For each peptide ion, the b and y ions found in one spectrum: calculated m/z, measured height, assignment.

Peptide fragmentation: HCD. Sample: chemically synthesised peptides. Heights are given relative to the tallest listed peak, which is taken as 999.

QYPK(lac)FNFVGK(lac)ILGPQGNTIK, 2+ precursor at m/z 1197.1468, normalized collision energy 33
147.113[44] y_1,
260.197[58] y_2,
292.129[83] b_2,
361.245[65] y_3,
389.182[110] b_3,
475.287[88] y_4,
532.309[236] y_5,
589.298[22] b_4,
660.367[23] y_6,
736.366[23] b_5,
757.420[444] y_7,
814.442[999] y_8,
927.526[604] y_9,
997.478[15] b_7,
1040.610[324] y_10,
1051.586[34] y_18++,
1240.726[118] y_11,
1297.747[698] y_12,
1396.816[265] y_13,
1543.884[128] y_14,
1657.927[147] y_15,
1804.996[101] y_16

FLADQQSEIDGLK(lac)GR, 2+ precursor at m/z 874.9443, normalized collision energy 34
175.119[205] y_1,
232.140[267] y_2,
261.160[506] b_2,
332.197[100] b_3,
432.257[261] y_3,
447.224[96] b_4,
545.341[42] y_4,
575.282[54] b_5,
602.362[819] y_5,
703.341[24] b_6,
717.389[464] y_6,
830.473[439] y_7,
919.416[27] b_8,
959.516[311] y_8,
1046.548[999] y_9,
1174.606[481] y_10,
1302.665[217] y_11,
1417.692[279] y_12,
1488.729[292] y_13

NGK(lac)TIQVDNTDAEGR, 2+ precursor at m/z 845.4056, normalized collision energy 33
175.119[96] y_1,
232.140[193] y_2,
361.183[49] y_3,
432.220[315] y_4,
547.247[53] y_5,
648.295[78] y_6,
762.338[378] y_7,
877.365[657] y_8,
976.433[585] y_9,
1104.492[999] y_10,
1217.576[538] y_11,
1318.623[477] y_12

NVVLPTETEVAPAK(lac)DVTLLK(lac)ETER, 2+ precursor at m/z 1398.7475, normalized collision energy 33
175.119[206] y_1,
214.119[889] b_2,
313.187[999] b_3,
426.271[105] b_4,
734.368[78] y_5,
753.414[89] b_7,
847.452[100] y_6,
1160.652[103] y_9,
1643.885[366] y_13,
1714.922[171] y_14

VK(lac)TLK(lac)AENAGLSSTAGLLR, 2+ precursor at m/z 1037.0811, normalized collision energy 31
175.119[415] y_1,
288.203[142] y_2,
300.192[746] b_2,
401.239[879] b_3,
401.287[46] y_3,
458.309[201] y_4,
514.324[139] b_4,
529.346[236] y_5,
630.393[165] y_6,
680.365[28] y_14++,
714.440[177] b_5,
717.425[118] y_7,
780.423[87] y_15++,
785.477[83] b_6,
804.457[408] y_8,
914.519[115] b_7,
917.541[95] y_9,
974.563[894] y_10,
1028.562[96] b_8,
1045.600[336] y_11,
1099.599[129] b_9,
1159.643[371] y_12,
1269.705[5] b_11,
1288.686[532] y_13,
1359.723[999] y_14,
1443.769[25] b_13,
1559.839[339] y_15,
1672.923[110] y_16,
1773.970[304] y_17

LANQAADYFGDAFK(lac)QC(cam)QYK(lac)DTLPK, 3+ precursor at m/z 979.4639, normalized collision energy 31
147.113[168] y_1,
185.128[58] b_2,
244.166[999] y_2,
299.171[103] b_3,
357.250[178] y_3,
427.230[61] b_4,
458.297[103] y_4,
498.267[91] b_5,
532.785[1] y_8++,
569.304[62] b_6,
573.324[203] y_5,
676.829[21] y_10++,
684.331[101] b_7,
773.440[206] y_6,
776.887[8] y_11++,
847.394[77] b_8,
936.504[196] y_7,
994.463[68] b_9,
1000.944[25] b_17++,
1051.484[2] b_10,
1064.562[95] y_8,
1166.511[57] b_11,
1220.062[7] y_19++,
1237.548[65] b_12,
1347.113[25] b_22++,
1384.617[18] b_13,
1552.768[8] y_11,
1942.922[4] y_15

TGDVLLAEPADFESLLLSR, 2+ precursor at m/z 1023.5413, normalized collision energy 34
159.076[32] b_2,
175.119[72] y_1,
262.151[36] y_2,
274.103[412] b_3,
373.172[187] b_4,
375.235[38] y_3,
486.256[160] b_5,
488.319[29] y_4,
540.290[22] y_9++,
599.340[41] b_6,
601.403[22] y_5,
670.377[15] b_7,
688.435[104] y_6,
817.478[23] y_7,
964.546[272] y_8,
1079.573[44] y_9,
1150.610[36] y_10,
1247.663[999] y_11,
1376.706[252] y_12,
1447.743[445] y_13,
1560.827[210] y_14,
1673.911[66] y_15

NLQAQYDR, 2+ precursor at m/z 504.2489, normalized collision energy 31
175.119[487] y_1,
228.134[322] b_2,
290.146[92] y_2,
291.138[36] y_4++,
326.656[4] y_5++,
356.193[192] b_3,
390.685[32] y_6++,
427.230[47] b_4,
447.227[38] y_7++,
453.209[211] y_3,
555.289[11] b_5,
581.268[249] y_4,
652.305[935] y_5,
780.363[999] y_6,
833.379[4] b_7,
893.448[24] y_7

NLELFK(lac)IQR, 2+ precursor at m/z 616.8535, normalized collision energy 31
175.119[208] y_1,
228.134[711] b_2,
303.178[176] y_2,
357.177[500] b_3,
382.227[42] y_5++,
416.262[242] y_3,
438.769[2] y_6++,
470.261[69] b_4,
503.290[20] y_7++,
616.378[999] y_4,
763.446[616] y_5,
817.445[26] b_6,
876.530[668] y_6,
1005.573[826] y_7,
1118.657[33] y_8

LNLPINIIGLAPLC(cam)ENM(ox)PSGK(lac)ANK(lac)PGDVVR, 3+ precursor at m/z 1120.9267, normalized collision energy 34
175.119[198] y_1,
228.134[207] b_2,
274.187[85] y_2,
341.218[106] b_3,
373.256[239] y_3,
438.271[292] b_4,
488.283[38] y_4,
545.304[54] y_5,
551.355[142] b_5,
642.357[999] y_6,
665.398[88] b_6,
734.891[76] y_13++,
778.482[144] b_7,
842.473[165] y_7,
891.566[49] b_8,
948.588[44] b_9,
956.516[198] y_8,
1027.553[277] y_9,
1061.672[48] b_10,
1132.709[63] b_11,
1227.669[75] y_10,
1284.691[164] y_11,
1371.723[75] y_12,
1468.775[631] y_13,
1615.811[28] y_14